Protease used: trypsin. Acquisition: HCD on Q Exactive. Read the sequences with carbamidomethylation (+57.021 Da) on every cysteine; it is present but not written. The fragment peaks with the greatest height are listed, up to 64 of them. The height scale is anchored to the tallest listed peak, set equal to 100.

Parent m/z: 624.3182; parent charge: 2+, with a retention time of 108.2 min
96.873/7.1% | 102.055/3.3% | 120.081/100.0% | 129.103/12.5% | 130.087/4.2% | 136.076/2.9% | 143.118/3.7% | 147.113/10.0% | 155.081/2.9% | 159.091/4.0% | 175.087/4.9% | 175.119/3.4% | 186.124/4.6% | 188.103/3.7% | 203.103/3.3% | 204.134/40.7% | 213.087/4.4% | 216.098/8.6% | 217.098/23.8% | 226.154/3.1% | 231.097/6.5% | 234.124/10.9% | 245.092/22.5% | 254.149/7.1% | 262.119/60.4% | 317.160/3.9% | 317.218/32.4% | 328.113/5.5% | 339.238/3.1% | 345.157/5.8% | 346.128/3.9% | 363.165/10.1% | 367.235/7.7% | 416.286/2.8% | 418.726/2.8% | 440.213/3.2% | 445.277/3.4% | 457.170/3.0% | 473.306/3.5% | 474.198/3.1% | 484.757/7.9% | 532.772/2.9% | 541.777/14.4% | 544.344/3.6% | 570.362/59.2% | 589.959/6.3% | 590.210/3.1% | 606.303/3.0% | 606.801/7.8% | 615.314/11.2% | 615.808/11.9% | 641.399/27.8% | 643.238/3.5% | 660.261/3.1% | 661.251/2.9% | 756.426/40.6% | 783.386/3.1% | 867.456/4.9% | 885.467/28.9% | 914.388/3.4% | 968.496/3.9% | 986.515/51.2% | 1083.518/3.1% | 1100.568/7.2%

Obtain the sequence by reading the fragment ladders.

With m/z 624.3182 and charge 2+, the precursor has a neutral mass of 1246.622 Da.

y ions: C-terminus first, starting mass water plus a proton (19.018):
y1 147.113: +128.095 = K
y2 204.134: +57.021 = G
y3 317.218: +113.084 = L/I
y4 416.286: +99.068 = V
y5 473.306: +57.020 = G
y6 570.362: +97.056 = P
y7 641.399: +71.037 = A
y8 756.426: +115.027 = D
y9 885.467: +129.041 = E
y10 986.515: +101.048 = T
y11 1100.568: +114.053 = N
Beyond the last y ion, up to the whole peptide (MH+): 147.06 = F

b-ion series, N-terminus onward, starting at 1.007 (a proton):
b2 262.119: +261.112 = a gap consistent with F + N
b3 363.165: +101.046 = T

The match is the peptide FNTEDAPGVIGK. Its calculated mass is 1246.619 Da. The masses do not tell L from I, so that choice is not read from the ladders.

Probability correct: 99%
Explained peaks: 120.081: immonium F, 262.119: b2, 570.362: y6, 986.515: y10, 204.134: y2, 756.426: y8, 317.218: y3, 885.467: y9, 641.399: y7, 245.092: b2-NH3, 541.777: y11-H2O(2+), 129.103: y1-H2O, 615.808: precursor-NH3(2+), 615.314: precursor-H2O(2+), 234.124: a2, 363.165: b3, 147.113: y1, 216.098: int NT, 484.757: y10-H2O(2+), 367.235: int PGVI, 1100.568: y11, 254.149: int PGV, 231.097: int TE, 345.157: b3-H2O, 867.456: y9-H2O, 186.124: y2-H2O, 213.087: int TE-H2O, 130.087: y1-NH3, 968.496: y10-H2O, 188.103: int NT-CO, 473.306: y5, 914.388: b9-NH3, 102.055: immonium E, 203.103: int TE-CO, 590.210: b5-NH3, 1083.518: b11-H2O, 474.198: b4-H2O, 660.261: b6-H2O, 155.081: int PG, 661.251: b6-NH3, 416.286: y4